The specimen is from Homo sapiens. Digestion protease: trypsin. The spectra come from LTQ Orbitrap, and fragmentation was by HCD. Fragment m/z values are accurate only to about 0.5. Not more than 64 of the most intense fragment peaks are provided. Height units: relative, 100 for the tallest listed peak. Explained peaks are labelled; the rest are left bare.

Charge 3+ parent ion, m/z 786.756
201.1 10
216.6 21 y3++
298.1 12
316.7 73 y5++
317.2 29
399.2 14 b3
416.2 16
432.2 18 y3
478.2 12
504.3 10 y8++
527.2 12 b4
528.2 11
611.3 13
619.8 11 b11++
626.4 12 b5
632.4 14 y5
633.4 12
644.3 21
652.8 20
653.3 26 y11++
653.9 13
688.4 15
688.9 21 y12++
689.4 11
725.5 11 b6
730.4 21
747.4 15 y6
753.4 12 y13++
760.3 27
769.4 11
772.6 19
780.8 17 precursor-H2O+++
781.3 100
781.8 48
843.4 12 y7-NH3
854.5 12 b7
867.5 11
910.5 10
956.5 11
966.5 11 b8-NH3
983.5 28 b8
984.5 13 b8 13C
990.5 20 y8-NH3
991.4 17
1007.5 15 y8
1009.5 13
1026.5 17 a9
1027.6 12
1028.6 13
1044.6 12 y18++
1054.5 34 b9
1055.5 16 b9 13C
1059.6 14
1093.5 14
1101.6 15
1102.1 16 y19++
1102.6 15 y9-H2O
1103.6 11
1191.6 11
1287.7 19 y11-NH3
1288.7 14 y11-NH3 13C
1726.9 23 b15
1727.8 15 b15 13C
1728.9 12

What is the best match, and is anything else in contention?
RNQKVVEEAPSIFLDAETRR, 0.99